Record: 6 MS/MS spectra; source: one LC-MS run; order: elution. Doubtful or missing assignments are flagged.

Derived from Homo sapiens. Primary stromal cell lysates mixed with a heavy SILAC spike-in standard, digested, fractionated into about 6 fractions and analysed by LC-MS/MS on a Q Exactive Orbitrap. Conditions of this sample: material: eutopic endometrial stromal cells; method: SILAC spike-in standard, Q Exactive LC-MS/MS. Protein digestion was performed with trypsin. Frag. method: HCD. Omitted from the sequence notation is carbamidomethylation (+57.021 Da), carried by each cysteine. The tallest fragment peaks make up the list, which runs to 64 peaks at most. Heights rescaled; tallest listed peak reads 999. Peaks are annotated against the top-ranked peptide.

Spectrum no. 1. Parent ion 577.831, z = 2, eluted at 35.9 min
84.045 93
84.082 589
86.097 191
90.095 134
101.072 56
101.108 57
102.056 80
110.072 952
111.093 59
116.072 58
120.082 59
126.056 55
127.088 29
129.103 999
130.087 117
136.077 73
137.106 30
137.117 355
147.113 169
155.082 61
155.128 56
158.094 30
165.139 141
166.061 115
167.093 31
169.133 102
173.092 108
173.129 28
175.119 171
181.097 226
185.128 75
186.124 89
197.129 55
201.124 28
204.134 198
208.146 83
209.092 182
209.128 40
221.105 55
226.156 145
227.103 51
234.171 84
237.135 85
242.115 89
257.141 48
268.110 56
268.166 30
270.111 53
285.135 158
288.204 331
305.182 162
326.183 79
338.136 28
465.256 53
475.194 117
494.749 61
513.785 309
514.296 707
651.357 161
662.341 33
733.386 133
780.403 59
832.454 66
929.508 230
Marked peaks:
147.113 → y1 +K
204.134 → y2 +G
305.182 → y3 +T
733.386 → y8
832.454 → y9 +V
929.508 → y10 +P
465.256 → y10++
513.785 → y11++ +P
226.156 → b2 +KP
129.103 → y1-H2O
130.087 → y1-NH3
186.124 → y2-H2O
208.146 → b2-H2O
209.128 → b2-NH3
101.108 → a1
84.082 → imm(K-NH3)
Candidates: {"KPPVASNGVTGK": "99%"}

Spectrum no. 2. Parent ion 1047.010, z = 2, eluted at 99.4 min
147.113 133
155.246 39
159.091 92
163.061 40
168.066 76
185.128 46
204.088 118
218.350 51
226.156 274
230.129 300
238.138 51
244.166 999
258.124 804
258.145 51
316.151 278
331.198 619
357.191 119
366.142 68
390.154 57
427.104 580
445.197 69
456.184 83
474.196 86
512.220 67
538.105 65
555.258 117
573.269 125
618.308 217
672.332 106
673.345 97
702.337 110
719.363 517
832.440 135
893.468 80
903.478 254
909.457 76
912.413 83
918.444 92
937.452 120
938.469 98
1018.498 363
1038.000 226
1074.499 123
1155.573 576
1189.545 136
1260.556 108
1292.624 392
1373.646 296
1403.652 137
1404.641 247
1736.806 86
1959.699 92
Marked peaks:
147.113 → y1 +K
244.166 → y2 +P
331.198 → y3 +S
618.308 → y6 +GTE
719.363 → y7 +T
832.440 → y8 +I
903.478 → y9 +A
1018.498 → y10 +D
1155.573 → y11 +H
1292.624 → y12 +H
258.124 → b2 +WA
357.191 → b3 +V
573.269 → b5 +SE
672.332 → b6 +V
937.452 → b8 +QH
1074.499 → b9 +H
1189.545 → b10 +D
1260.556 → b11 +A
1373.646 → b12 +I
226.156 → y2-H2O
702.337 → y7-NH3
1403.652 → y13-NH3
555.258 → b5-H2O
230.129 → a2
909.457 → a8
1038.000 → precursor-NH3++
185.128 → internal AI
258.145 → internal AVS
316.151 → internal VSE
390.154 → internal HHD
159.091 → imm(W)
Candidates: {"WAVSEVQHHDAITGTESPK as its M+1 isotope": "90%"}

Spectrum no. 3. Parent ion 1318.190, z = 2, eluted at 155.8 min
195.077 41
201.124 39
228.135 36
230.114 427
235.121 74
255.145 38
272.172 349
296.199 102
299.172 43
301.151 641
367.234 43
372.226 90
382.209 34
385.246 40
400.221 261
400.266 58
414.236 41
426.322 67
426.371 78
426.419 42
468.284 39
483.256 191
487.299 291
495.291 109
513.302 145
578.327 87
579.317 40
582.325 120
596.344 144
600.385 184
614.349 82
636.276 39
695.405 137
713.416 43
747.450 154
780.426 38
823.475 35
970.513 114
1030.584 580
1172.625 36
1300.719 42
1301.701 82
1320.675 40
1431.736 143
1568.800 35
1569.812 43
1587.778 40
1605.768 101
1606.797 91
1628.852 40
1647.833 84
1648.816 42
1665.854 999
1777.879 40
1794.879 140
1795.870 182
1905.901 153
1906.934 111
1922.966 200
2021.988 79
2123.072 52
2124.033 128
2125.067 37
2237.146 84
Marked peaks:
272.172 → y2 +PR
400.266 → y3 +K
487.299 → y4 +S
600.385 → y5 +I
747.450 → y6 +F
1030.584 → y8 +PW
1431.736 → y12
1568.800 → y13 +H
1665.854 → y14 +P
1794.879 → y15 +E
1922.966 → y16 +Q
2021.988 → y17 +V
2123.072 → y18 +T
230.114 → b2 +TQ
301.151 → b3 +A
400.221 → b4 +V
513.302 → b5 +L
614.349 → b6 +T
713.416 → b7 +V
970.513 → b9 +QE
1605.768 → b15
255.145 → y2-NH3
1647.833 → y14-H2O
1648.816 → y14-NH3
1777.879 → y15-NH3
1905.901 → y16-NH3
382.209 → b4-H2O
495.291 → b5-H2O
596.344 → b6-H2O
695.405 → b7-H2O
823.475 → b8-H2O
1587.778 → b15-H2O
372.226 → a4
201.124 → internal TV
228.135 → internal VQ
235.121 → internal PH
299.172 → internal QAV
385.246 → internal AVLT
636.276 → internal PHDGTQ
1569.812 → y13 isotope
1795.870 → y15 isotope
Candidates: {"TQAVLTVQEPHDGTQPWFISKPR": "99%"}

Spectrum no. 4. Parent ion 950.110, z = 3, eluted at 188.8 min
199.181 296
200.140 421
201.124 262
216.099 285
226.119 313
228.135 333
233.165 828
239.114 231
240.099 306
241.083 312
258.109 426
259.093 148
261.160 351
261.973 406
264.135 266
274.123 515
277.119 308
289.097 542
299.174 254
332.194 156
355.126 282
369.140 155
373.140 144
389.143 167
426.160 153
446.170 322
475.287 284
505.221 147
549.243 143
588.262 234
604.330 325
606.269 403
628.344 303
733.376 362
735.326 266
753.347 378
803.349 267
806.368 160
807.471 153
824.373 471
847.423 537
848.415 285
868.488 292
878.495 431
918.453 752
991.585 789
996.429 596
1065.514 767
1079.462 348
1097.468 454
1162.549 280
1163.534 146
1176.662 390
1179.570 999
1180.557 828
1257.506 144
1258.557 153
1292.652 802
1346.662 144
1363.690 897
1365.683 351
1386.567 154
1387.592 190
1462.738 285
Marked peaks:
475.287 → y4
604.330 → y5 +E
733.376 → y6 +E
847.423 → y7 +N
918.453 → y8 +A
1065.514 → y9 +F
1179.570 → y10 +N
1292.652 → y11 +L
1363.690 → y12 +A
1462.738 → y13 +V
505.221 → b4
606.269 → b5 +T
753.347 → b6 +F
824.373 → b7 +A
996.429 → b9 +GD
1097.468 → b10 +T
549.243 → b10++
1257.506 → b11 +C
1162.549 → y10-NH3
1346.662 → y12-NH3
1163.534 → y21-NH3++
588.262 → b5-H2O
735.326 → b6-H2O
806.368 → b7-H2O
1079.462 → b10-H2O
200.140 → internal AK
228.135 → internal QV
239.114 → internal HT
241.083 → internal EE-H2O
259.093 → internal EE
289.097 → internal CQ
299.174 → internal QVA
355.126 → internal NEE-H2O
373.140 → internal NEE
Candidates: {"GYFHTFAGDTCQVALNFANEEEAKK as its M+1 isotope": "90%"}

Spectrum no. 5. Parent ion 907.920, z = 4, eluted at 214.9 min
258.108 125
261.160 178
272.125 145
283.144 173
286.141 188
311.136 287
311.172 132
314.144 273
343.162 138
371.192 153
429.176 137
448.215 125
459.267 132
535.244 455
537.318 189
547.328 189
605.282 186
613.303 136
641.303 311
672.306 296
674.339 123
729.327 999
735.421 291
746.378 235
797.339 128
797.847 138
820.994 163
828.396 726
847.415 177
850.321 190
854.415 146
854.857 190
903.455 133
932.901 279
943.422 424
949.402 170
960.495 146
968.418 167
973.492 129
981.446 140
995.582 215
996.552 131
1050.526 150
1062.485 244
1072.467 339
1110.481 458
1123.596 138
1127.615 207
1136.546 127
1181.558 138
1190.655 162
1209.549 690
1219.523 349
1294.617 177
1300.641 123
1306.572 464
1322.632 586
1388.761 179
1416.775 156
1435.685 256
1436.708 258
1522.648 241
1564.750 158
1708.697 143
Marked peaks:
448.215 → y4
535.244 → y5 +S
672.306 → y6 +H
729.327 → y7 +G
828.396 → y8 +V
943.422 → y9 +D
1072.467 → y10 +E
1219.523 → y11 +F
1306.572 → y12 +S
1522.648 → y14 +SE
797.339 → y15++ +A
1708.697 → y16 +D
854.857 → y16++
932.901 → y18++ +GV
968.418 → y19++ +A
261.160 → b2 +FL
641.303 → b5 +NEH
981.446 → b9
1110.481 → b10 +E
1209.549 → b11 +V
605.282 → b11++
1322.632 → b12 +L
1564.750 → b14 +LE
960.495 → b18++
1181.558 → a11
258.108 → internal EQ
272.125 → internal GVD
286.141 → internal VDA
343.162 → internal AGVD
371.192 → internal LEQ
797.847 → y15++ isotope
Candidates: {"FLNEHPGGEEVLLEQAGVDASESFEDVGHSSDAR as its M+1 isotope": "85%"}

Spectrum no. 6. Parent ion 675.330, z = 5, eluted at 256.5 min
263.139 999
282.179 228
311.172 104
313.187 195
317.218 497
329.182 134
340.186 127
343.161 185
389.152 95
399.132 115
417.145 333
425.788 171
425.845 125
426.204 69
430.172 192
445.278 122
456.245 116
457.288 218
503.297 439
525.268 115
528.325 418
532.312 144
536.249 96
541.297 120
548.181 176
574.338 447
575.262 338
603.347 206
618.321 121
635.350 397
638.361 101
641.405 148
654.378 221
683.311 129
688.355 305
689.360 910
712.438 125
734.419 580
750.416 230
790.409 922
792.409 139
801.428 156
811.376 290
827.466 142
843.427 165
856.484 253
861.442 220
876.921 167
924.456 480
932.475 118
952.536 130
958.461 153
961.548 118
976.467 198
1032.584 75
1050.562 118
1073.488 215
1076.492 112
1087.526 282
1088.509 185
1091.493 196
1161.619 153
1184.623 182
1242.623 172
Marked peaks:
317.218 → y3 +GIK
503.297 → y4 +W
574.338 → y5 +A
689.360 → y6 +D
790.409 → y7 +T
861.442 → y8 +A
976.467 → y9 +D
1091.493 → y10 +D
843.427 → y8-H2O
958.461 → y9-H2O
1073.488 → y10-H2O
426.204 → b4-NH3
311.172 → internal LSQ-H2O
329.182 → internal LSQ
430.172 → internal DAWG
Candidates: {"NLSQILSDREEIAHNMQSTLDDATDAWGIK as its M+1 isotope": "60%", "N[+0.9840]LSQILSDREEIAHNMQSTLDDATDAWGIK": "20%", "NLSQILSDREEIAHN[+0.9840]MQSTLDDATDAWGIK": "5%"}